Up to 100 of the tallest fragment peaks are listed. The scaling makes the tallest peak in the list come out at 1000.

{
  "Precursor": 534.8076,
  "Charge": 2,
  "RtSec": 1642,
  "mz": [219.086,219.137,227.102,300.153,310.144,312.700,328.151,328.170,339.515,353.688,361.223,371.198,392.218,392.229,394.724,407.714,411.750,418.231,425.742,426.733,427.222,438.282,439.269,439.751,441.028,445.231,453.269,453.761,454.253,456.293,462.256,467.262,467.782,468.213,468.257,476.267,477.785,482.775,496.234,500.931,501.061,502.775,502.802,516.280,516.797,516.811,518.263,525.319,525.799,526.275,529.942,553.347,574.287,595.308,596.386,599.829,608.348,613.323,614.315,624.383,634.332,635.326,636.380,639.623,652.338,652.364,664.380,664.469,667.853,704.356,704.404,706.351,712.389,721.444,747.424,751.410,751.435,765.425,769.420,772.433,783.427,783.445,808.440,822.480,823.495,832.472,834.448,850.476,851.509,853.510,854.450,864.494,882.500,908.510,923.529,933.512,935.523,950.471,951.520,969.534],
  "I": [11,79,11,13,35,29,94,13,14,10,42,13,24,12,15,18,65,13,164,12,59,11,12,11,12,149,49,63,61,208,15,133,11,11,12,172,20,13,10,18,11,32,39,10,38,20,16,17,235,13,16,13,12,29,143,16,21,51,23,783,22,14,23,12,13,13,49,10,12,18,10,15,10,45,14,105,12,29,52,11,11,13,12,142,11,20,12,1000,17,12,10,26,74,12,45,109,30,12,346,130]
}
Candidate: VSIRPAPETV - confident, 99%
Formula: C47H81N13O15 | Precursor error: +2.9 ppm | Protein: Complement C3 (C3, Q2UVX4) | Protein positions: 1364-1373 | Species: Bos taurus | Specificity: one end was not made by the enzyme | Order not fixed by the main ion series: none
Peak identities:
- 219.137: y2
- 227.102: PE internal
- 312.700: b6++
- 328.151: PET internal
- 361.223: b7++
- 425.742: b8++
- 427.222: y4-H2O
- 438.282: b4-H2O
- 439.269: b4-NH3
- 445.231: y4
- 456.293: b4
- 467.262: b9-H2O++
- 476.267: b9++
- 525.799: p-H2O++
- 553.347: b5
- 595.308: y6-H2O
- 596.386: a6
- 613.323: y6
- 624.383: b6
- 704.404: b7-NH3
- 721.444: b7
- 751.410: y7-H2O
- 769.420: y7
- 822.480: a8
- 832.472: b8-H2O
- 850.476: b8
- 864.494: y8-H2O
- 882.500: y8
- 923.529: a9
- 933.512: b9-H2O
- 951.520: b9
- 969.534: y9

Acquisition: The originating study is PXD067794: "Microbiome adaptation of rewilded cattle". Organism of origin: Bos taurus. The study examines the gut microbiome of a herd of rewilded cattle foraging on forest plants, grasses and seaweeds, using metagenomics, metaproteomics and plant DNA sequencing. Faecal samples from one collection period were analysed by metaproteomics to see which forages are digested and how microbial functions look. Sample conditions: material: feces; setting: rewilded free-ranging herd, forest and coastal foraging; extract: microbial cell protein, in-gel tryptic digest. The protein sample was treated with trypsin for digestion. For these measurements the instrument was timsTOF Pro.